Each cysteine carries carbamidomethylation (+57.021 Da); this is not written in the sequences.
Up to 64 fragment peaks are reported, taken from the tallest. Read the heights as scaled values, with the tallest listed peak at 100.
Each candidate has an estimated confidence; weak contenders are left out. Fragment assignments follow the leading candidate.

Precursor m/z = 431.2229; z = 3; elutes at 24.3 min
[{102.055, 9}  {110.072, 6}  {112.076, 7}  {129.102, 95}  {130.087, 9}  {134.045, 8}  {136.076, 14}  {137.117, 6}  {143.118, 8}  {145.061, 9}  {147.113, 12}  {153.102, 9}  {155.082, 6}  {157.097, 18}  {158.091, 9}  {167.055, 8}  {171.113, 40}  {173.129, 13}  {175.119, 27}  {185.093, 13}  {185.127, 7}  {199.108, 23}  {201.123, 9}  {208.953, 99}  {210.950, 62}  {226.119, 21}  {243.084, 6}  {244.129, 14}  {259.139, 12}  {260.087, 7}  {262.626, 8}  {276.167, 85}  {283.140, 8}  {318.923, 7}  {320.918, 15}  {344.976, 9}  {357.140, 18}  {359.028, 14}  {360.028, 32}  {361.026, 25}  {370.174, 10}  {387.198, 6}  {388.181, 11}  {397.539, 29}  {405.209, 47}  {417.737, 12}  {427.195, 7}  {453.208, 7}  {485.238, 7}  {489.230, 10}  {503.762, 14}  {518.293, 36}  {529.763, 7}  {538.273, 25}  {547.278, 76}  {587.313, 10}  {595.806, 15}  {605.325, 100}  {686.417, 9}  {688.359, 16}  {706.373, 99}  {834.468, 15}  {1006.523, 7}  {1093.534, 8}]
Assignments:
102.06 → immonium E
145.06 → int. SG
157.10 → int. PS-CO
158.09 → y1-NH3
171.11 → a2
173.13 → int. SL-CO
175.12 → y1
185.09 → int. PS
199.11 → b2
201.12 → int. SL
244.13 → int. DK
259.14 → y2-NH3
260.09 → int. SGD
276.17 → y2
357.14 → int. PSGD
387.20 → y3-H2O
388.18 → y3-NH3
397.54 → y11+++
405.21 → y3
417.74 → y7++
485.24 → int. PSGDK
503.76 → y9++
518.29 → y4
538.27 → y10-H2O++
547.28 → y10++
587.31 → y5-H2O
595.81 → y11++
605.33 → y5
688.36 → y6-H2O
706.37 → y6
834.47 → y7
1006.52 → y9
Possible peptides: {"TPSGDKTSLETR": "99%"}
Modified residues: none
Molecular formula: C52H90N16O22
Calculated mass: 1290.6416 Da
Precursor error: +4.1 ppm
Matched intensity: 60%
Organism: Homo sapiens

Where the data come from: The sample material stems from Homo sapiens. Recorded for this sample: material: breast tumour tissue (FFPE) spiked with super-SILAC mix. Fragmentation type: HCD.